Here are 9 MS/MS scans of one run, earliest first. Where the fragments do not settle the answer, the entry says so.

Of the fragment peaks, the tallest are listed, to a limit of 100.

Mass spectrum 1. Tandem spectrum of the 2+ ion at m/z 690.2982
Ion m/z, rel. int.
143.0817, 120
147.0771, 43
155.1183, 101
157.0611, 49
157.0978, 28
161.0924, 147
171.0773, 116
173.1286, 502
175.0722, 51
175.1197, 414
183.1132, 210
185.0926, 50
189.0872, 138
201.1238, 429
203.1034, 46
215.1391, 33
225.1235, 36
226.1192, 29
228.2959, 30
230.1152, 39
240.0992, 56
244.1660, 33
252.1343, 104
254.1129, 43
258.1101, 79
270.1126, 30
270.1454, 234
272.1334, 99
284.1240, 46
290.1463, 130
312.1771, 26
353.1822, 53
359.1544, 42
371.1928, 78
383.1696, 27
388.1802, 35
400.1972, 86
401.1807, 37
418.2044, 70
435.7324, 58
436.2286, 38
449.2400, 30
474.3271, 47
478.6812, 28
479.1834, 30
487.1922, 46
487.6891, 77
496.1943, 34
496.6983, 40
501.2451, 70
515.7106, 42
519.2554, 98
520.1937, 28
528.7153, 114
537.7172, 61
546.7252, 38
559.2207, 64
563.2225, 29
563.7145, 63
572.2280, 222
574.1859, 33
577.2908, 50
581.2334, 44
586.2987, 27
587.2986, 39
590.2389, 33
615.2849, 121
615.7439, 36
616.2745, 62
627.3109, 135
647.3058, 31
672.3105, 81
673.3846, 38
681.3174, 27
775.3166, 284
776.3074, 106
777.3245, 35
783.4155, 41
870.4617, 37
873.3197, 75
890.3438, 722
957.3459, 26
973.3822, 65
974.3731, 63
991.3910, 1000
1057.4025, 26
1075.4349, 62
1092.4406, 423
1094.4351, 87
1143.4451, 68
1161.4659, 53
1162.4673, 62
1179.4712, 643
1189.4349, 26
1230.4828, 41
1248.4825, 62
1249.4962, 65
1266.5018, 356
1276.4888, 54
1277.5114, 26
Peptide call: LSSTTDC[+57.0215]NT[-18.0106]QDR, probability 0.80
Precursor neutral mass: 1378.582 Da
Matched peaks: 175.1197 (y1), 290.1463 (y2), 418.2044 (y3), 501.2451 (y4), 615.2849 (y5), 775.3166 (y6), 890.3438 (y7), 991.3910 (y8), 496.1943 (y8++), 1092.4406 (y9), 546.7252 (y9++), 1179.4712 (y10), 590.2389 (y10++), 1266.5018 (y11), 201.1238 (b2), 272.1334 (y2-H2O), 400.1972 (y3-H2O), 401.1807 (y3-NH3), 873.3197 (y7-NH3), 973.3822 (y8-H2O), 974.3731 (y8-NH3), 487.1922 (y8-H2O++), 487.6891 (y8-NH3++), 537.7172 (y9-H2O++), 1161.4659 (y10-H2O), 581.2334 (y10-H2O++), 1248.4825 (y11-H2O), 183.1132 (b2-H2O), 270.1454 (b3-H2O), 371.1928 (b4-H2O), 173.1286 (a2), 147.0771 (SS-CO internal), 157.0611 (SS-H2O internal), 161.0924 (ST-CO internal), 171.0773 (ST-H2O internal), 175.0722 (SS internal), 185.0926 (TT-H2O internal), 189.0872 (ST internal), 203.1034 (TT internal), 496.6983 (y8++ isotope), 1162.4673 (y10-H2O isotope), 1249.4962 (y11-H2O isotope)

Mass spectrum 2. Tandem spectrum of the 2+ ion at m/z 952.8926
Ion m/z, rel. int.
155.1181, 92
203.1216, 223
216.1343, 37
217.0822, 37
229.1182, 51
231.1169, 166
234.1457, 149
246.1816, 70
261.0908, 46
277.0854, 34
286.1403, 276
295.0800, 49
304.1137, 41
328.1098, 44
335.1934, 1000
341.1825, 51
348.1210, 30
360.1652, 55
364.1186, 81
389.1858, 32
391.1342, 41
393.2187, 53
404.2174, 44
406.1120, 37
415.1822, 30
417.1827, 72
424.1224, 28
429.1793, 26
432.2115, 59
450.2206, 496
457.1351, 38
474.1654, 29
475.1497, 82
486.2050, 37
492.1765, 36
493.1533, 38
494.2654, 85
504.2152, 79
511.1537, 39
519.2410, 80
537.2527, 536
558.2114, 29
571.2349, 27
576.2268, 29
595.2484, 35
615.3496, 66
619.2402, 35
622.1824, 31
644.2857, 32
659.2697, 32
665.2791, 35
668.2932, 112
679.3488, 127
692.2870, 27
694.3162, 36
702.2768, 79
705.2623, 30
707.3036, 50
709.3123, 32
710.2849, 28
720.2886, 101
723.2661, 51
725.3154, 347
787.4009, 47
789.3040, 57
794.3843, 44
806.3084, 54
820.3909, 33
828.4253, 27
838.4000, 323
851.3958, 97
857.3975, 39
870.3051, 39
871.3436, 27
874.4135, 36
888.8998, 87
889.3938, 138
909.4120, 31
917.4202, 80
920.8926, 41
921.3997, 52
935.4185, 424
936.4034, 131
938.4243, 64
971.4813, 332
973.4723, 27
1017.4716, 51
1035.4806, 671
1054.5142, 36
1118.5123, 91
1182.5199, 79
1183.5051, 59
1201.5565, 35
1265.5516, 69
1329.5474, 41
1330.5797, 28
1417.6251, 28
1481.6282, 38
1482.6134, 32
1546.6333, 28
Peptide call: VMESEM[+31.9898]MPSGDGQTM[+15.9949]VK, probability 0.50; else VMESEMM[+31.9898]PSGDGQTM[+15.9949]VK, probability 0.40
Precursor neutral mass: 1903.771 Da
Matched peaks (first sequence): 246.1816 (y2), 393.2187 (y3), 494.2654 (y4), 679.3488 (y6), 794.3843 (y7), 851.3958 (y8), 938.4243 (y9), 1035.4806 (y10), 1329.5474 (y12), 665.2791 (y12++), 231.1169 (b2), 360.1652 (b3), 576.2268 (b5), 870.3051 (b7), 615.3496 (y6-CH4SO), 787.4009 (y8-CH4SO), 921.3997 (y9-NH3), 971.4813 (y10-CH4SO), 1017.4716 (y10-H2O), 1265.5516 (y12-CH4SO), 1481.6282 (y14-CH4SO), 429.1793 (b4-H2O), 203.1216 (a2), 920.8926 (precursor-CH4SO++), 348.1210 (MES internal), 406.1120 (EM[+31.9898]M-H2O internal), 424.1224 (EM[+31.9898]M internal), 511.1537 (SEM[+31.9898]M internal)

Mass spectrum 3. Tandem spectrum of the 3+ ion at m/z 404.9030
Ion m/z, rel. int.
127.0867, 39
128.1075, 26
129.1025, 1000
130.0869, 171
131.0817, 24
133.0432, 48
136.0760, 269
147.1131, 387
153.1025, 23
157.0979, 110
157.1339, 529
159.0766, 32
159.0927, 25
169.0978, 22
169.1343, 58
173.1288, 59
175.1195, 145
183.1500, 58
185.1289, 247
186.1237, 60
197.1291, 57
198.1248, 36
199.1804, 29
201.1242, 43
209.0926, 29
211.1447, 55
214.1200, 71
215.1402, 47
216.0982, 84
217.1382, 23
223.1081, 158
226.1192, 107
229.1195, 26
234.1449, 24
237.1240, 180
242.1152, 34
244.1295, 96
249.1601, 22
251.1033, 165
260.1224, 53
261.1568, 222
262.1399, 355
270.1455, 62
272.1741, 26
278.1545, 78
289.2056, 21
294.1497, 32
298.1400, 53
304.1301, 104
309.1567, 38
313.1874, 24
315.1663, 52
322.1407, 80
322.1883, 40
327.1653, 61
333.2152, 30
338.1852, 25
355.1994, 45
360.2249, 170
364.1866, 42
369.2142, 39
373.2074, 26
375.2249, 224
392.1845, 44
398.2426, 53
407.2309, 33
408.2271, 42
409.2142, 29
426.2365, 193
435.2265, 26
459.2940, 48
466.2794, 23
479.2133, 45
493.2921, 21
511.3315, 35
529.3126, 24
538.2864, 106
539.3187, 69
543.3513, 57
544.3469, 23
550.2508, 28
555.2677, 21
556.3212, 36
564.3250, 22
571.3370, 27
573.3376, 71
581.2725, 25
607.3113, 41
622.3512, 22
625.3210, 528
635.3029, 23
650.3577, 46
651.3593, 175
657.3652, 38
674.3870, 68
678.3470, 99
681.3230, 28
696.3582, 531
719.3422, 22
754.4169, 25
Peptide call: KS[-18.0106]EVITNVVNK, probability 0.50; else KSE[-18.0106]VITNVVNK, probability 0.40
Precursor neutral mass: 1211.687 Da
Matched peaks (first sequence): 147.1131 (y1), 261.1568 (y2), 131.0817 (y2++), 360.2249 (y3), 459.2940 (y4), 573.3376 (y5), 674.3870 (y6), 198.1248 (b2), 327.1653 (b3), 426.2365 (b4), 539.3187 (b5), 754.4169 (b7), 129.1025 (y1-H2O), 130.0869 (y1-NH3), 244.1295 (y2-NH3), 657.3652 (y6-NH3), 309.1567 (b3-H2O), 408.2271 (b4-H2O), 409.2142 (b4-NH3), 622.3512 (b6-H2O), 398.2426 (a4)

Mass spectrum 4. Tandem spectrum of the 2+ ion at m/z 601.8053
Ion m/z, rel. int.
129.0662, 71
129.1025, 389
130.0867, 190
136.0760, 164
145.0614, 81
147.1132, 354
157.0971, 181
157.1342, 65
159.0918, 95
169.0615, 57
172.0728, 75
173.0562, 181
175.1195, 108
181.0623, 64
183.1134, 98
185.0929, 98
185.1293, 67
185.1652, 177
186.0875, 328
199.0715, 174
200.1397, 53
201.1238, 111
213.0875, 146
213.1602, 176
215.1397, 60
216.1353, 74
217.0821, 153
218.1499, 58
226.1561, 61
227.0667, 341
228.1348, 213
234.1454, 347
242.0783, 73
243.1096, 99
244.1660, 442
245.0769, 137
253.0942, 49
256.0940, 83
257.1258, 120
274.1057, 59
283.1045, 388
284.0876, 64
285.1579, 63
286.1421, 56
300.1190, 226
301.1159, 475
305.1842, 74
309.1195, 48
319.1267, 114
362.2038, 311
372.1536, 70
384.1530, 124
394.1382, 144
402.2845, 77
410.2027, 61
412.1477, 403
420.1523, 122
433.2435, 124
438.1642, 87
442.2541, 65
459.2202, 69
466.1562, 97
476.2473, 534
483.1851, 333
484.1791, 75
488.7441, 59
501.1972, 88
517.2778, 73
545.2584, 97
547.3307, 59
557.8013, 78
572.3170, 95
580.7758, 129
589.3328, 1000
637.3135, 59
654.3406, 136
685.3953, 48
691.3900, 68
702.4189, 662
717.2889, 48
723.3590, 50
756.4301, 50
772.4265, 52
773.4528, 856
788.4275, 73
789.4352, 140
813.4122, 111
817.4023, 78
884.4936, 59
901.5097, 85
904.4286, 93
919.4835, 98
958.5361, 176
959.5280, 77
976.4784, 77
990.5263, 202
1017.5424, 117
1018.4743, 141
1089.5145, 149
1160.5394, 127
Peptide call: EN[+0.9840]GQAILNGASK, probability 0.98
Mods: deamidation on N2; Precursor neutral mass: 1201.596 Da
Matched peaks: 147.1132 (y1), 234.1454 (y2), 305.1842 (y3), 362.2038 (y4), 476.2473 (y5), 589.3328 (y6), 702.4189 (y7), 773.4528 (y8), 901.5097 (y9), 958.5361 (y10), 245.0769 (b2), 501.1972 (b5), 129.1025 (y1-H2O), 130.0867 (y1-NH3), 216.1353 (y2-H2O), 459.2202 (y5-NH3), 685.3953 (y7-NH3), 756.4301 (y8-NH3), 884.4936 (y9-NH3), 442.2541 (y9-H2O++), 227.0667 (b2-H2O), 284.0876 (b3-H2O), 412.1477 (b4-H2O), 483.1851 (b5-H2O), 217.0821 (a2), 274.1057 (a3), 129.0662 (GA internal), 145.0614 (N[+0.9840]G-CO internal), 157.1342 (AI-CO internal), 172.0728 (NG internal), 173.0562 (N[+0.9840]G internal), 185.1293 (AI internal), 186.0875 (GQ internal), 200.1397 (LN-CO internal), 228.1348 (LN internal), 243.1096 (NGA internal), 257.1258 (GQA internal), 285.1579 (LNG internal), 301.1159 (N[+0.9840]GQ internal), 372.1536 (N[+0.9840]GQA internal)

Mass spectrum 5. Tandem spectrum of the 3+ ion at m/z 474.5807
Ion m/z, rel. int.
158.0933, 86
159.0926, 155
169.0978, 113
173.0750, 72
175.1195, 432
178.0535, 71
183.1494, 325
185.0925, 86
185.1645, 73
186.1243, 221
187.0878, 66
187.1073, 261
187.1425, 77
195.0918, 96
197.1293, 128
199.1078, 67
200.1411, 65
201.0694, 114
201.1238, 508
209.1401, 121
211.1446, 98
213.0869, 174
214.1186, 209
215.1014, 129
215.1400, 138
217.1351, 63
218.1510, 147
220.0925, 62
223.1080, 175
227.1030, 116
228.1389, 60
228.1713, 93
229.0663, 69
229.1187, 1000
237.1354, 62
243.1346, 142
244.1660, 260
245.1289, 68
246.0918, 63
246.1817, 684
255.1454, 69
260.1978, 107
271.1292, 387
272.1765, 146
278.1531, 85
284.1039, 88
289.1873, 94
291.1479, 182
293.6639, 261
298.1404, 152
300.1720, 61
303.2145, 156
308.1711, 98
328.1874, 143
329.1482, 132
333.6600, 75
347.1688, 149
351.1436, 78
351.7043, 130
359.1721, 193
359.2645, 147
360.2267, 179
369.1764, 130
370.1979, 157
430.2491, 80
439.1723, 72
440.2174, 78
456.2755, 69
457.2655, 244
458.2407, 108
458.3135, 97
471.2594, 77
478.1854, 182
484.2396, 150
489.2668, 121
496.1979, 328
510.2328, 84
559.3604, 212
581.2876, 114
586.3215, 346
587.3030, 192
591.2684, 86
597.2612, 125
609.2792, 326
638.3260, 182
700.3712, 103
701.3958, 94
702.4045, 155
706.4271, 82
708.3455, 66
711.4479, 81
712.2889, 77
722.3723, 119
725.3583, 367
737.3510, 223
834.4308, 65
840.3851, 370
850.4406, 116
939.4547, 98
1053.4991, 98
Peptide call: [+26.0157]-M[+15.9949]QHGLINPEAAAK, probability 0.75; else [+26.0157]-MQH[+15.9949]GLINPEAAAK, probability 0.10
Precursor neutral mass: 1420.720 Da
Matched peaks (first sequence): 218.1510 (y2), 289.1873 (y3), 360.2267 (y4), 489.2668 (y5), 586.3215 (y6), 293.6639 (y6++), 700.3712 (y7), 439.1723 (b3), 220.0925 (b3++), 496.1979 (b4), 609.2792 (b5), 722.3723 (b6), 200.1411 (y2-H2O), 201.1238 (y2-NH3), 471.2594 (y5-H2O), 284.1039 (b2-H2O), 478.1854 (b4-H2O), 591.2684 (b5-H2O), 581.2876 (a5)

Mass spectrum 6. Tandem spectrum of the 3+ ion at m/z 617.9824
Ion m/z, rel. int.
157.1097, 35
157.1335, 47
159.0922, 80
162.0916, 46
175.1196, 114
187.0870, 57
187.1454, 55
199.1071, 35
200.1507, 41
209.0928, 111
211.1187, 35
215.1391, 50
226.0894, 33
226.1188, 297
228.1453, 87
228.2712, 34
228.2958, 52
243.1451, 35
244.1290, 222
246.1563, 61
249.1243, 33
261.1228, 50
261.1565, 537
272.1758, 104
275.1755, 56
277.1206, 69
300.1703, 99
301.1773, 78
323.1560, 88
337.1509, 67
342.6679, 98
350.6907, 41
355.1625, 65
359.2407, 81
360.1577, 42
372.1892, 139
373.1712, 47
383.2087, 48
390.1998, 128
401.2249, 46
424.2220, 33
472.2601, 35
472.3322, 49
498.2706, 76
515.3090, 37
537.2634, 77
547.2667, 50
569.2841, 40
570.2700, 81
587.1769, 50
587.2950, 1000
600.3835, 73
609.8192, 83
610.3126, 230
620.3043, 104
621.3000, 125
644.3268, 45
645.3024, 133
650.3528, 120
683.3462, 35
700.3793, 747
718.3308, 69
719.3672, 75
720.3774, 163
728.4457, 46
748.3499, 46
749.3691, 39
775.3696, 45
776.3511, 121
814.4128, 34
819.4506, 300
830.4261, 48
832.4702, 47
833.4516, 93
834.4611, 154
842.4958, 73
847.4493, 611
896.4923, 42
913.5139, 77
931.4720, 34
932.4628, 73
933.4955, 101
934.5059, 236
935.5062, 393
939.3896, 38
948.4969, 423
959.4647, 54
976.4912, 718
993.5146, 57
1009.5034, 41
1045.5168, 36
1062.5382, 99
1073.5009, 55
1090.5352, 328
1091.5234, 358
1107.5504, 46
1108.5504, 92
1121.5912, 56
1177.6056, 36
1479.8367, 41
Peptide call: [+42.0106]-RGEIM[+15.9949]MYANQQLLAR, probability 0.30
Precursor neutral mass: 1850.925 Da
Matched peaks: 175.1196 (y1), 246.1563 (y2), 359.2407 (y3), 472.3322 (y4), 600.3835 (y5), 728.4457 (y6), 842.4958 (y7), 913.5139 (y8), 498.2706 (b4), 645.3024 (b5), 323.1560 (b5++), 776.3511 (b6), 939.3896 (b7), 157.1097 (y1-H2O), 896.4923 (y8-NH3), 228.1453 (a2), 748.3499 (a6)

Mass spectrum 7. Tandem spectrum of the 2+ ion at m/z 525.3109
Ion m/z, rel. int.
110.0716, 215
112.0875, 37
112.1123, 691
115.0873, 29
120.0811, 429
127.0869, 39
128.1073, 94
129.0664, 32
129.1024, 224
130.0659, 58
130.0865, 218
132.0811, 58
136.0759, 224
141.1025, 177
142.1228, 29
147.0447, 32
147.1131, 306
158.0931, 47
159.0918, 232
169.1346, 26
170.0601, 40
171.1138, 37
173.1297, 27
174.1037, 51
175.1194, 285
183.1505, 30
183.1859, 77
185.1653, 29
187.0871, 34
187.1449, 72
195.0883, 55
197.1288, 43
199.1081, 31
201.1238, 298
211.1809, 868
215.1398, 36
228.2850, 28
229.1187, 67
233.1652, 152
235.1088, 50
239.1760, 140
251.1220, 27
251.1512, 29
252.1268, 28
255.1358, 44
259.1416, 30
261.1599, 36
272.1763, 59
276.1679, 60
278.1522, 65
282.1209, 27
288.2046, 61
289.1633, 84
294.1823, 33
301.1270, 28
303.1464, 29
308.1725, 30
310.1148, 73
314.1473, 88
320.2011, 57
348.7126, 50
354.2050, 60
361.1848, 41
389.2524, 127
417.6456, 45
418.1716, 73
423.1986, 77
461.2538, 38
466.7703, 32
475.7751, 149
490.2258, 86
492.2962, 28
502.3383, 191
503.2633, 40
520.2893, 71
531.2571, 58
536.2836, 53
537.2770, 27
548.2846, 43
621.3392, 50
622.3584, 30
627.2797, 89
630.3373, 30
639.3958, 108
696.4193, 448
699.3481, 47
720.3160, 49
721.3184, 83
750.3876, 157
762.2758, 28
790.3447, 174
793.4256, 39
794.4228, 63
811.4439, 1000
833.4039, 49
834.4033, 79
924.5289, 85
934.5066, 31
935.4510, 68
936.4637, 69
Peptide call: [+26.0157]-VLDGHLLTR, probability 0.80
Precursor neutral mass: 1048.607 Da
Matched peaks: 175.1194 (y1), 276.1679 (y2), 389.2524 (y3), 502.3383 (y4), 639.3958 (y5), 320.2011 (y5++), 696.4193 (y6), 348.7126 (y6++), 811.4439 (y7), 924.5289 (y8), 239.1760 (b2), 354.2050 (b3), 548.2846 (b5), 158.0931 (y1-NH3), 259.1416 (y2-NH3), 794.4228 (y7-NH3), 211.1809 (a2), 520.2893 (a5), 308.1725 (GHL internal), 310.1148 (DGH internal), 423.1986 (LDGH internal), 110.0716 (immonium H), 112.0875 (immonium R-NH3)

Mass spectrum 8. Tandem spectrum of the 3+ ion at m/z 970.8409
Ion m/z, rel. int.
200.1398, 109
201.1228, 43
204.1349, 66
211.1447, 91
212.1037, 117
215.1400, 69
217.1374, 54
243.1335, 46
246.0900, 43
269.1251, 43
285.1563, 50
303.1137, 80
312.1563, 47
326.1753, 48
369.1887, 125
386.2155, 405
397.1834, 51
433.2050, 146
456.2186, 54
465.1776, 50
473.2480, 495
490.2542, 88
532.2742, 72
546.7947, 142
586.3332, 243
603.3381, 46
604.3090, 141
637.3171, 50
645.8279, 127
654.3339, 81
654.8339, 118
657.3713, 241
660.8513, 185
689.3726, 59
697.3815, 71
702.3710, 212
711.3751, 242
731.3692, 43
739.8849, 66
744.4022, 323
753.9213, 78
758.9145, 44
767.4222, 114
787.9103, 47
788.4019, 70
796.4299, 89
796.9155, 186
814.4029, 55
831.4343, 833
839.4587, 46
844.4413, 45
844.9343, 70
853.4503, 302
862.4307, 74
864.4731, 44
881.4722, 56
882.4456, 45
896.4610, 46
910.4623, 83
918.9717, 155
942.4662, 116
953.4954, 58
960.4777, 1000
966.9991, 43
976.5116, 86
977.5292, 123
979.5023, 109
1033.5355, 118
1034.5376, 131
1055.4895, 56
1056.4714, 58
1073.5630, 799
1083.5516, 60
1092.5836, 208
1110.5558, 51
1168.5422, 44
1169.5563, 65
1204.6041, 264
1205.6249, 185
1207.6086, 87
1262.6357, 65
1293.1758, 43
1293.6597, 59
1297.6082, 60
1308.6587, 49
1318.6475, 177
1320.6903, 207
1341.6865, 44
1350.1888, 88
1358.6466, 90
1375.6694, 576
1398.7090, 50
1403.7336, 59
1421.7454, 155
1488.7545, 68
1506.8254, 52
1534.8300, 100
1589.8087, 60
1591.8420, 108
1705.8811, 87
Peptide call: LPNGQTRPLDIDTLGNMLESSALSPNR at M+1, probability 0.90
Mods: none; Precursor neutral mass: 2909.501 Da (M+1 peak)
Matched peaks: 386.2155 (y3), 473.2480 (y4), 586.3332 (y5), 657.3713 (y6), 744.4022 (y7), 831.4343 (y8), 960.4777 (y9), 1073.5630 (y10), 1204.6041 (y11), 1318.6475 (y12), 1375.6694 (y13), 1488.7545 (y14), 1589.8087 (y15), 1350.1888 (y25++), 1398.7090 (y26++), 211.1447 (b2), 767.4222 (b7), 864.4731 (b8), 1092.5836 (b10), 546.7947 (b10++), 603.3381 (b11++), 1320.6903 (b12), 660.8513 (b12++), 1421.7454 (b13), 711.3751 (b13++), 1534.8300 (b14), 1591.8420 (b15), 796.4299 (b15++), 1705.8811 (b16), 853.4503 (b16++), 918.9717 (b17++), 1083.5516 (b20++), 1262.6357 (b24++), 369.1887 (y3-NH3), 456.2186 (y4-NH3), 285.1563 (y5-NH3++), 814.4029 (y8-NH3), 942.4662 (y9-H2O), 1358.6466 (y13-NH3), 1403.7336 (b13-H2O), 702.3710 (b13-H2O++), 758.9145 (b14-H2O++), 787.9103 (b15-NH3++), 844.4413 (b16-H2O++), 844.9343 (b16-NH3++), 910.4623 (b17-NH3++), 966.9991 (b18-NH3++), 1506.8254 (a14), 201.1228 (LS internal), 212.1037 (PN internal), 215.1400 (TL internal), 243.1335 (LE internal), 246.0900 (NM internal), 269.1251 (PNG internal), 303.1137 (GNM internal), 326.1753 (PLD internal), 397.1834 (PNGQ internal), 654.3339 (PNGQTR internal)

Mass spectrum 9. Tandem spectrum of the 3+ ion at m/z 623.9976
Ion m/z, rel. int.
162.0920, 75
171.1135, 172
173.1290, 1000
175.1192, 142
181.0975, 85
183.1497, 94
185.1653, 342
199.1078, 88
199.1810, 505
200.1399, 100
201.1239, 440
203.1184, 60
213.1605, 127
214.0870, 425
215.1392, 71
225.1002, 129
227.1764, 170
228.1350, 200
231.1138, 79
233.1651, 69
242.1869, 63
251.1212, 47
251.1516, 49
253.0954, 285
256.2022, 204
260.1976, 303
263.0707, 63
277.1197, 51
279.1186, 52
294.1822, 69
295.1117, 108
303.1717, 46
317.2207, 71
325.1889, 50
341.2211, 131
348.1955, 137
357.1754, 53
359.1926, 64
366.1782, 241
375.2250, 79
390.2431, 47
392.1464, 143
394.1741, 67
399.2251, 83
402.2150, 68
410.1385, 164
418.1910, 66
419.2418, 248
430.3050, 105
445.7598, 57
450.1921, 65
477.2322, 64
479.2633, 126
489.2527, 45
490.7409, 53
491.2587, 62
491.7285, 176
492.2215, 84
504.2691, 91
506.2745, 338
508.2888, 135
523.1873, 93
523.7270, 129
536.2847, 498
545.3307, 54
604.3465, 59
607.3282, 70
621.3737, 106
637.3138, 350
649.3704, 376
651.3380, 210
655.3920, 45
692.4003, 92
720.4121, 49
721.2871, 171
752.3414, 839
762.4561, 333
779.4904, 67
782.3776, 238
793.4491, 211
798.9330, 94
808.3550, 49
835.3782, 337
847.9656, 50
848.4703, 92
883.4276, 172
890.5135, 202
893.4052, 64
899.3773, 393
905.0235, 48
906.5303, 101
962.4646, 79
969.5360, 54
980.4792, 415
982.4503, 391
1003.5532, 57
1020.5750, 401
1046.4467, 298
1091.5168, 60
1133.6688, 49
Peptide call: [+57.0215]-LLDHILQPTMFEDIK, probability 0.50; else LLDH[+57.0215]ILQPTMFEDIK, probability 0.15; else LLD[+57.0215]HILQPTMFEDIK, probability 0.05
Precursor neutral mass: 1868.971 Da
Matched peaks (first sequence): 260.1976 (y2), 375.2250 (y3), 504.2691 (y4), 651.3380 (y5), 782.3776 (y6), 883.4276 (y7), 980.4792 (y8), 490.7409 (y8++), 491.2587 (y12+++), 171.1135 (b1), 399.2251 (b3), 536.2847 (b4), 649.3704 (b5), 325.1889 (b5++), 762.4561 (b6), 890.5135 (b7), 445.7598 (b7++), 242.1869 (y2-H2O), 962.4646 (y8-H2O), 1091.5168 (y9-NH3), 256.2022 (a2), 508.2888 (a4), 621.3737 (a5), 366.1782 (LDH internal), 392.1464 (FED internal), 479.2633 (LDHI internal), 523.1873 (MFED internal), 721.2871 (PTMFED internal)

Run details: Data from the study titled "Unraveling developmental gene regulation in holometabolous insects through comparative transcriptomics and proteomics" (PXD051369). Species sampled: Bombyx mori. Recorded for this sample: material: whole animal; time: pupa, day 3 post-pupation; stage: pupa. For digestion, trypsin was used. The mass spectrometer used was Orbitrap Exploris 480, with HCD as the fragmentation method.